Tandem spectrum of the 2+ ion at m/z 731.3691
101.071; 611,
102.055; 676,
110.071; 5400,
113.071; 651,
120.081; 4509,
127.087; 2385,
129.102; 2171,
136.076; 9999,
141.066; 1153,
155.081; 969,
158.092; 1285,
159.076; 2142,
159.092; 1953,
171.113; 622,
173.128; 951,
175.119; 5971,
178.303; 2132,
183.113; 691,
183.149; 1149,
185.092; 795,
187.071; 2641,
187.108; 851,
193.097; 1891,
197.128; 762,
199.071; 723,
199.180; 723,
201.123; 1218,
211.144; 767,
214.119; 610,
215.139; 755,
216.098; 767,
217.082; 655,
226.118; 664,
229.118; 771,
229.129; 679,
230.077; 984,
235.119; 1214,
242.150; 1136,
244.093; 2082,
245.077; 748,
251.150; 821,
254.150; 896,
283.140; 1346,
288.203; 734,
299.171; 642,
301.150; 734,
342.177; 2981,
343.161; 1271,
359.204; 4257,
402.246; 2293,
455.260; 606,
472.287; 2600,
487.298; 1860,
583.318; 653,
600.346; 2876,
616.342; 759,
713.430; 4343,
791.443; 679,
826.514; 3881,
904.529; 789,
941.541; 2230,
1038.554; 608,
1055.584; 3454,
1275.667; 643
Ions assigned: 175.119 y1 +R; 359.204 y3 +PS; 472.287 y4 +L; 600.346 y5 +Q; 713.430 y6 +L; 826.514 y7 +L; 941.541 y8 +D; 1055.584 y9 +N; 1275.667 y11 +GY; 187.071 b2 +DA; 244.093 b3 +G; 158.092 y1-NH3; 342.177 y3-NH3; 455.260 y4-NH3; 583.318 y5-NH3; 1038.554 y9-NH3; 159.076 a2; 216.098 a3; 183.149 int. LP-CO; 185.092 int. PS; 201.123 int. DL-CO; 211.144 int. LP; 229.118 int. DL; 230.077 int. ND; 242.150 int. LQ; 343.161 int. NDL; 101.071 Q immonium; 136.076 Y immonium
Best candidate: DAGYNDLLQLPSR
Posterior probability: 0.99
Calculated monoisotopic mass: 1460.7260 Da | Error: -1.6 ppm | Protein match: Insulin-degrading enzyme (O3P69_009437, A0AAW0SVH9) | Protein positions: 1012-1024 | Precursor neutral mass: 1460.724 Da | Residues whose order the peaks leave open: D1-A2, P11-S12

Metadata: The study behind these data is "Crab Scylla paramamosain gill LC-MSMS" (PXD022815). Sample from Scylla paramamosain. Proteolysis was carried out with trypsin. Acquisition: HCD on Orbitrap Fusion Lumos.